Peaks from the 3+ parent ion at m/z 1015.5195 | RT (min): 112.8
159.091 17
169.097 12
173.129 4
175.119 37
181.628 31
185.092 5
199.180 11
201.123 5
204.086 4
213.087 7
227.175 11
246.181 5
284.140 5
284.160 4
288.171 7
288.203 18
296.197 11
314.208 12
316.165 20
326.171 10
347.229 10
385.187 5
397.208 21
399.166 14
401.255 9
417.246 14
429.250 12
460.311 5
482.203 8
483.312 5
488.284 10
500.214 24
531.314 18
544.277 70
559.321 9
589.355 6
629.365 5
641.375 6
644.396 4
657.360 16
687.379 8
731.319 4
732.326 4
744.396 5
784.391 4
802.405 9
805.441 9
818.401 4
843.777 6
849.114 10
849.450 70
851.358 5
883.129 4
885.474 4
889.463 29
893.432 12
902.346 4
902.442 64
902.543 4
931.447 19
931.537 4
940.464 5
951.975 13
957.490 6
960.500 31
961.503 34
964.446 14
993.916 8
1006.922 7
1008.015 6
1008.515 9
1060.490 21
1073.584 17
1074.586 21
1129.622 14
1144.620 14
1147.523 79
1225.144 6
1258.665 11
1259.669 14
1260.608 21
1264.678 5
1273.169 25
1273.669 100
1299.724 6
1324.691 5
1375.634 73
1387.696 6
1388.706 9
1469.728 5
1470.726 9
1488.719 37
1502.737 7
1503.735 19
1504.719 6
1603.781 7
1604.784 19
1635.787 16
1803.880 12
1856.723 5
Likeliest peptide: DPWTPPEQILSPLSEWTHSAQLPSLSK, low, 60%
Observed mass: 3043.537 Da
Peak labels: 1273.17 [y23 2+] | 500.21 [b4] | 531.31 [y5] | 159.09 [imm. W] | 399.17 [b3] | 347.23 [y3] | 482.20 [b4-H2O] | 213.09 [b2] | 185.09 [a2] | 644.40 [y6]
Likely also present: LISLTDENALAGNEELTVK (2+, m/z 1015.54): 227.18 [b2] | 246.18 [y2] | 314.21 [b3] | 460.31 [y4] | 589.36 [y5] | 889.46 [y8] | 957.49 [b9] | 960.50 [y9] | 1073.58 [y10] | 1144.62 [y11] | 1258.67 [y12] | 1502.74 [y14] | 1603.78 [y15]

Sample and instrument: Sampled organism(s): Cricetulus griseus. Sample conditions: strain: CHO-K1GS (non-antibody producing); material: cell pellet; medium: CD FortiCHO with 4 mM L-glutamine; treatment: cycloheximide before harvest; dose: 100 µg/ml for 5 min; time: 96 h (exponential phase). The protein sample was treated with trypsin for digestion. For these measurements the instrument was Orbitrap Eclipse and fragmentation was done by HCD.